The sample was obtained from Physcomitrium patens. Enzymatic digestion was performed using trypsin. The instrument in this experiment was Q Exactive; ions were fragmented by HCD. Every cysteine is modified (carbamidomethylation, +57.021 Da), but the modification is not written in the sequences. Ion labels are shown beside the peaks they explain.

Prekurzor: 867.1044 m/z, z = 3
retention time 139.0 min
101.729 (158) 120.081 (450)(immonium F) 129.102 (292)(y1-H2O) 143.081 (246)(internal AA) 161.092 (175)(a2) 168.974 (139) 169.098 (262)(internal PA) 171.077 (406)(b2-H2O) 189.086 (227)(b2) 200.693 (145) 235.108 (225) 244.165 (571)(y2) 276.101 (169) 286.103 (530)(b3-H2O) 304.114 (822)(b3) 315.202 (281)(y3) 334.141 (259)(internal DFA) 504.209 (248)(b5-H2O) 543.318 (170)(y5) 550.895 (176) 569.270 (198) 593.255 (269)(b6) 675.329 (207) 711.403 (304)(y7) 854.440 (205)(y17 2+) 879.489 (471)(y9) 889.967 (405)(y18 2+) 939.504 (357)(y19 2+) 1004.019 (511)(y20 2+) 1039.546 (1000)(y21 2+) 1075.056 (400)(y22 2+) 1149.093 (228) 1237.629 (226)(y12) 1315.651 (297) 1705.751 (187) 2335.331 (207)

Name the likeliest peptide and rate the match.
STDFAAEVAAQTAVKDDPAPAVEAPK (confident)